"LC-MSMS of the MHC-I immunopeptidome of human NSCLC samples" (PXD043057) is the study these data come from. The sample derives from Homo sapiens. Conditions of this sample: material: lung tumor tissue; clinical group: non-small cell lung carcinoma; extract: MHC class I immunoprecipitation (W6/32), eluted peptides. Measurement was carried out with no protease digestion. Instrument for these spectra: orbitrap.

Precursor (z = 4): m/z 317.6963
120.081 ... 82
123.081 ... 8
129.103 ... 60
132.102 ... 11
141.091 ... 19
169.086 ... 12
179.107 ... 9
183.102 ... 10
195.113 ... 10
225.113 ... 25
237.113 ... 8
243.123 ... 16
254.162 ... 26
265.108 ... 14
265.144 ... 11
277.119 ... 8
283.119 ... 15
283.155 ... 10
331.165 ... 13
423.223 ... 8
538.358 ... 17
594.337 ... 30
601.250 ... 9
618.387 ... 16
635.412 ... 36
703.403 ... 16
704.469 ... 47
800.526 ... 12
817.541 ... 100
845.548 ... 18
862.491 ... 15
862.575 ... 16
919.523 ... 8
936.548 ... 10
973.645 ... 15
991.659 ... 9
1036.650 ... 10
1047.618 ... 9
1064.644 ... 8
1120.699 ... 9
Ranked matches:
1. RPKRPPLKEF (99%)
Formula: C59H98N18O13 | Share of listed intensity explained: 29% | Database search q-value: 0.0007 | Precursor neutral mass: 1266.756 Da | Order not fixed by the main ion series: R1-P2, K3-R4, P6-L7, E9-F10
Interpreted peaks:
120.081  imm. F
254.162  b2
277.119  y2-18
423.223  y3
538.358  b4
618.387  b5-17
635.412  b5
845.548  b7
973.645  b8